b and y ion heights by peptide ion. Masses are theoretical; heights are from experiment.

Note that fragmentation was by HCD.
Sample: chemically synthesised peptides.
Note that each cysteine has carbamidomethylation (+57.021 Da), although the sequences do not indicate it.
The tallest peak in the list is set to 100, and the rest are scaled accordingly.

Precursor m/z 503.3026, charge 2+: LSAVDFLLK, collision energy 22
147.113 5 y1
201.123 60 b2
260.197 4 y2
272.160 6 b3
371.229 6 b4
403.245 4 y7^2+
446.761 5 y8^2+
520.349 5 y4
635.376 21 y5
734.445 30 y6
746.408 2 b7
805.482 100 y7
892.514 64 y8

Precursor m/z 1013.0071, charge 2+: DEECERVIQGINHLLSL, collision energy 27
110.071 7 imm(H)
219.134 2 y2
245.077 2 b2
582.361 9 y5
696.404 10 y6
790.860 75 b13^2+
826.451 5 y14^2+
847.402 91 b14^2+
866.509 6 y8
890.972 5 y15^2+
903.944 100 b15^2+
918.362 4 b7
947.460 35 b16^2+
955.494 10 y16^2+
994.568 10 y9
1031.446 10 b8
1107.652 2 y10
1159.505 9 b9
1329.610 9 b11
1443.653 6 b12

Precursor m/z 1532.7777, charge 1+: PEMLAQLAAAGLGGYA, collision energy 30
227.103 33 b2
358.143 70 b3
471.227 48 b4
542.264 71 b5
670.323 100 b6
783.407 82 b7
854.444 74 b8
925.481 43 b9
996.518 23 b10
1053.540 25 b11

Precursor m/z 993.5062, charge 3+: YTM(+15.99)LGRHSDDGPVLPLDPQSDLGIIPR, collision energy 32
175.119 8 y1
265.118 3 b2
272.172 15 y2
385.256 7 y3
412.154 3 b3
539.243 2 b9^2+
548.311 13 y10^2+
555.361 10 y5
596.756 9 b10^2+
625.267 38 b11^2+
668.445 19 y6
673.793 46 b12^2+
710.893 14 y13^2+
723.328 57 b13^2+
738.360 3 b6
767.435 4 y14^2+
779.870 23 b14^2+
783.472 5 y7
828.396 2 b15^2+
870.504 14 y8
942.451 5 b17^2+
998.563 4 y9
1095.616 100 y10
1192.505 10 b10
1210.643 14 y11
1249.527 8 b11
1323.727 6 y12
1420.779 58 y13
1445.648 3 b13
1533.864 4 y14
1558.732 9 b14

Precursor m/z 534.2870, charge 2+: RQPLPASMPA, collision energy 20
187.108 98 y2
285.167 1 b2
318.148 5 y3
375.716 3 b7^2+
405.180 1 y4
441.237 11 b8^2+
489.763 4 b9^2+
495.304 6 b4
573.270 5 y6
663.394 3 b6
750.426 11 b7
783.407 1 y8
881.466 100 b8

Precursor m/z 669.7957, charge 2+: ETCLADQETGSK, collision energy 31
147.113 4 y1
231.098 7 b2
234.145 4 y2
291.166 15 y3
391.128 16 b3
392.214 22 y4
418.193 1 y8^2+
474.735 1 y9^2+
504.212 3 b4
521.257 11 y5
554.751 12 y10^2+
575.249 2 b5
605.274 3 y11^2+
649.315 16 y6
690.276 1 b6
764.342 56 y7
835.379 100 y8
948.463 34 y9
1108.494 17 y10

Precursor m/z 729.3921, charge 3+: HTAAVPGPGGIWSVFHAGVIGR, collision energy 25
175.119 4 y1
232.140 2 y2
239.114 21 b2
310.151 2 b3
355.209 2 y7^2+
381.188 8 b4
428.743 3 y8^2+
479.759 2 b11^2+
480.257 44 b5
501.314 5 y5
521.793 3 y10^2+
572.352 6 y6
572.799 2 b12^2+
616.315 9 b13^2+
709.410 10 y7
776.923 5 y15^2+
805.434 3 y16^2+
807.912 3 b16^2+
843.431 5 b17^2+
845.426 6 b10
853.960 100 y17^2+
856.479 13 y8
903.494 9 y18^2+
921.476 4 b19^2+
939.013 5 y19^2+
958.510 13 b11
974.531 17 y20^2+
1025.055 4 y21^2+
1042.579 4 y10
1231.622 3 b13

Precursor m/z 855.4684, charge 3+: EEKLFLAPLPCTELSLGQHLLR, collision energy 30
175.119 8 y1
259.092 3 b2
288.203 7 y2
362.217 3 y6^2+
387.187 6 b3
401.287 3 y3
418.759 2 y7^2+
462.275 7 y8^2+
464.761 2 b8^2+
500.271 17 b4
518.817 4 y9^2+
538.346 8 y4
647.340 9 b5
666.405 7 y5
713.877 3 y12^2+
723.426 33 y6
762.404 100 y13^2+
818.946 5 y14^2+
831.461 18 b7
836.510 15 y7
867.472 42 y15^2+
902.991 23 y16^2+
923.542 32 y8
959.533 8 y17^2+
1033.067 9 y18^2+
1036.626 15 y9
1041.598 12 b9
1165.669 10 y10
1266.716 10 y11
1426.747 4 y12
1523.800 26 y13

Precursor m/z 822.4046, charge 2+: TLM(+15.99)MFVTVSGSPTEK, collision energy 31
147.113 15 y1
215.139 16 b2
276.155 2 y2
362.174 45 b3
377.203 2 y3
474.256 60 y4
493.215 17 b4
561.288 23 y5
618.309 29 y6
640.283 16 b5
705.341 81 y7
715.339 2 y13^2+
739.352 6 b6
804.410 44 y8
840.399 3 b7
905.457 100 y9
939.468 2 b8
1004.526 82 y10
1151.594 48 y11
1282.635 34 y12
1429.670 6 y13